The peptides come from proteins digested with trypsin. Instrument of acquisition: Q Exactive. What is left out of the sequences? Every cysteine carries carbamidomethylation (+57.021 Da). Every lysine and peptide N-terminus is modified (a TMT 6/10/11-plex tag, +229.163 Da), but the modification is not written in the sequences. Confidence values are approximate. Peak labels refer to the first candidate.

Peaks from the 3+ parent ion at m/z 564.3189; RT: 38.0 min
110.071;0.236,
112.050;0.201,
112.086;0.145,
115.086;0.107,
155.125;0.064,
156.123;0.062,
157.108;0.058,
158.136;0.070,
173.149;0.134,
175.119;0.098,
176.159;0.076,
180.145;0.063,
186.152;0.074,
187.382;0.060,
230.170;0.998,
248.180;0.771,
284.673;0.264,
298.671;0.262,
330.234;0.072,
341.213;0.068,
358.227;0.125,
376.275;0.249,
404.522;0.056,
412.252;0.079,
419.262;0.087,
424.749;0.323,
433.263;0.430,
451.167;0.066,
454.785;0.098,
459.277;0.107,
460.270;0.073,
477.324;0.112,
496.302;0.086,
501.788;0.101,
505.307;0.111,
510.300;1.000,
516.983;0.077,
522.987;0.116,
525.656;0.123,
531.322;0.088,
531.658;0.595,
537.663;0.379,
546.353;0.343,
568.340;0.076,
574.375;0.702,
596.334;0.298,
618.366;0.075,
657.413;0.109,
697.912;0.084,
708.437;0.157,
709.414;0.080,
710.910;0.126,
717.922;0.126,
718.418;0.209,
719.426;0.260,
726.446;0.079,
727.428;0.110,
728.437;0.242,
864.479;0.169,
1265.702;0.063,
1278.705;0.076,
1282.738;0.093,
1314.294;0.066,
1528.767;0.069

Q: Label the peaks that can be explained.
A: y(1) +K = 376.275; y(2) +T = 477.324; y(3) +P = 574.375; b(1) +Q = 358.227; b(2) +T = 459.277; b(3) +H = 596.334; b(3)²⁺ = 298.671; b(4) +L = 709.414; b(5)²⁺ +R = 433.263; y(4)-H3PO4 = 657.413; b(5)-NH3²⁺ = 424.749; b(6)-NH3²⁺ = 460.270; b(7)-H3PO4²⁺ = 510.300; a(1) = 330.234; a(3) = 568.340; p-H3PO4³⁺ = 531.658; immonium H = 110.071; immonium R-NH3 = 112.086; intact tag = 230.170

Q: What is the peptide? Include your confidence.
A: QTHLRAT[Phospho]PTK [high]

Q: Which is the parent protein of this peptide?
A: Zinc finger protein 574 (ZNF574, Q6ZN55), residues 146 to 155.

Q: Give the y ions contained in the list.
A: y1, y2 and y3.

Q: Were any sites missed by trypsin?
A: The peptide has 1, after R5.

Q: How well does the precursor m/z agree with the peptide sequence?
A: The theoretical value, m/z 564.3184, yields a relative error of +0.9 ppm.